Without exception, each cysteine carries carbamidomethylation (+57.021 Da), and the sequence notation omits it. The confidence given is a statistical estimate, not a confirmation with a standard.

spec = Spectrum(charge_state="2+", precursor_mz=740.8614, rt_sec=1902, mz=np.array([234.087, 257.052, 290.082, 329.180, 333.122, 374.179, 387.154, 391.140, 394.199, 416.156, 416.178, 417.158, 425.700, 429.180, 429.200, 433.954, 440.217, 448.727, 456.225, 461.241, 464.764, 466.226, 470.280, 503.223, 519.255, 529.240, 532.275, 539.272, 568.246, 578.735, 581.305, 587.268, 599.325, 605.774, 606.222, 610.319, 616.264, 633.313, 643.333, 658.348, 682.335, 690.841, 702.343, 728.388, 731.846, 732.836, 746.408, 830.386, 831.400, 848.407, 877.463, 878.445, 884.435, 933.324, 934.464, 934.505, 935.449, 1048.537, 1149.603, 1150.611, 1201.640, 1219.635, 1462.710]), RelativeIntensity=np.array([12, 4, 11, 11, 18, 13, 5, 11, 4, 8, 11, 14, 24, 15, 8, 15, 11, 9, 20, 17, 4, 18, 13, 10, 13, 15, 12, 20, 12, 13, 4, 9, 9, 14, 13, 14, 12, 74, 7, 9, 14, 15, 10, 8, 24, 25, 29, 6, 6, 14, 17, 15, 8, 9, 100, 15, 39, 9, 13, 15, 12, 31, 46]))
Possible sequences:
  TCATLGMLTADQAK - secure
Formula: C60H105N17O22S2 | Theoretical neutral mass: 1479.7062 Da | Share of listed intensity explained: 41% | Backbone bonds with an ion: 7 of 13 | From protein: Biotin synthase (bioB, B8H640) | Termini: one end was not made by the enzyme | Order not fixed by the main ion series: T1-C2, T4-L5, G6-M7, D11-K14
Assignments: {"934.464": "y9", "633.313": "y6", "1219.635": "y12", "746.408": "y7", "731.846": "parent-H2O++", "333.122": "b3", "461.241": "y4", "529.240": "b5-H2O", "610.319": "y12++", "848.407": "b8", "532.275": "y5", "234.087": "a2", "1201.640": "y12-H2O", "329.180": "y3-NH3", "416.178": "int(TADQ)", "416.156": "b4-H2O", "728.388": "y7-H2O", "830.386": "b8-H2O"}

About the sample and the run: Taxon: Caulobacter vibrioides NA1000. Sample conditions: strain: NA1000; medium: PYE. Proteolytic enzyme: trypsin. The experiment used timsTOF Pro as its mass spectrometer.